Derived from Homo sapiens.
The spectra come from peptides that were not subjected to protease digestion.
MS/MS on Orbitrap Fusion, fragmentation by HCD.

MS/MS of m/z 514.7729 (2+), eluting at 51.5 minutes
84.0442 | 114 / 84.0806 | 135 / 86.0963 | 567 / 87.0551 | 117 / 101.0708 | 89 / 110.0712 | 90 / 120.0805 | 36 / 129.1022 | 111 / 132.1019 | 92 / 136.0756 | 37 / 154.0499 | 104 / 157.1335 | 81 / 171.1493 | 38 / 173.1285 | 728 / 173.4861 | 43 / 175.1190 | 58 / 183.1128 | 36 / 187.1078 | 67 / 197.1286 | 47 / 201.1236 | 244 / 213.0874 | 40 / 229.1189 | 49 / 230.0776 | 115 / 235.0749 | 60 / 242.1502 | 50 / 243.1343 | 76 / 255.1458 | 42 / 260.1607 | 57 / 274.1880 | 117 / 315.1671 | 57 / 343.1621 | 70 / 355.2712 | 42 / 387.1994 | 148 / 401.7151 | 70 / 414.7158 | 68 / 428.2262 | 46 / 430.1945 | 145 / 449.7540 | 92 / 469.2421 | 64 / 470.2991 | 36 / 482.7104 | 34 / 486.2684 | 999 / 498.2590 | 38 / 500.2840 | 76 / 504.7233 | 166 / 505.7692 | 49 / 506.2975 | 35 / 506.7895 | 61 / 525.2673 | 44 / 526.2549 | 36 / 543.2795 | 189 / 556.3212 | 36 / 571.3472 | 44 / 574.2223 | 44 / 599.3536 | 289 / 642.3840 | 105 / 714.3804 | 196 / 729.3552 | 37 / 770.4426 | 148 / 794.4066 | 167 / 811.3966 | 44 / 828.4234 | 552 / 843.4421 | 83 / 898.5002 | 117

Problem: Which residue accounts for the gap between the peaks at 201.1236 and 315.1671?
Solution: Subtraction gives 114.0435, which matches the residue mass of asparagine (N) (114.0429).

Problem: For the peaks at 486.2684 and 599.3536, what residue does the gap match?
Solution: Spacing 113.0852 -> leucine or isoleucine (L/I), residue mass 113.0841.

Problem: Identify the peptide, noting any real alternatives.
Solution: SLNDIPDRV
Assignment confidence: almost certain

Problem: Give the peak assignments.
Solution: imm(L/I) at 86.0963 | imm(N) at 87.0551 | a(2) at 173.1285 | b(2)-H2O at 183.1128 | b(2) at 201.1236 | internal-PD at 213.0874 | internal-DI at 229.1189 | internal-ND at 230.0776 | y(2) at 274.1880 | b(3) at 315.1671 | internal-LND at 343.1621 | y(7)(2+) at 414.7158 | b(4) at 430.1945 | y(4)-NH3 at 469.2421 | y(4) at 486.2684 | precursor-H2O(2+) at 505.7692 | b(5)-H2O at 525.2673 | b(5)-NH3 at 526.2549 | b(5) at 543.2795 | y(5) at 599.3536 | y(6) at 714.3804 | y(7)-NH3 at 811.3966 | y(7) at 828.4234

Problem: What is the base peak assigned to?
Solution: At m/z 486.2684: y(4), corresponding to the last 4 residues (PDRV), charge 1+.

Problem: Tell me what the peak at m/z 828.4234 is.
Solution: Ion y(7) is the peak at m/z 828.4234: the last 7 residues (NDIPDRV), charge 1+.

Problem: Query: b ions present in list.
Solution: b2, b3, b4 and b5.

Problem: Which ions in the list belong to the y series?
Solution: y2, y4, y5, y6 and y7.